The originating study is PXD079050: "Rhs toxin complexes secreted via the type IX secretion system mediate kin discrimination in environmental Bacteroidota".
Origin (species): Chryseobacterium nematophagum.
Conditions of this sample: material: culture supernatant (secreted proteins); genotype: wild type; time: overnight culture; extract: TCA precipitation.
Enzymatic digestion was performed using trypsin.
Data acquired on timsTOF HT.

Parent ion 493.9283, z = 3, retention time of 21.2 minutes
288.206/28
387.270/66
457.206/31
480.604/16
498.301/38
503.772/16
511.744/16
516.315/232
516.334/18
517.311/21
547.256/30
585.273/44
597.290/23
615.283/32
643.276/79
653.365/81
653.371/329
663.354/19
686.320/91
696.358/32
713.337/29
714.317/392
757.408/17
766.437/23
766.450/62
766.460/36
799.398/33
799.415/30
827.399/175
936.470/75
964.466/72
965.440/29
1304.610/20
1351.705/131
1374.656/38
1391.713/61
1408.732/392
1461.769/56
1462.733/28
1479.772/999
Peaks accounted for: 288.206 is y2 +IR, 387.270 is y3 +V, 516.315 is y4 +E, 653.371 is y5 +H, 766.460 is y6 +I, 1351.705 is y11, 1408.732 is y12 +G, 585.273 is b6, 714.317 is b7 +E, 827.399 is b8 +I, 964.466 is b9 +H, 547.256 is b10^2+ +E, 498.301 is y4-H2O, 503.772 is y8-NH3^2+, 1391.713 is y12-NH3, 696.358 is y12-NH3^2+, 686.320 is a7, 936.470 is a9, 1479.772 is p
Proposed peptides:
#1 AGGDRQEIHEVIR, probability 99%
Modifications: none | Elemental formula: C61H102N22O21 | Calculated mass: 1478.7590 Da | Mass error: +2.8 ppm | Share of listed intensity explained: 82% | Measured neutral mass: 1478.763 Da | Order not fixed by the main ion series: G3-Q6, I12-R13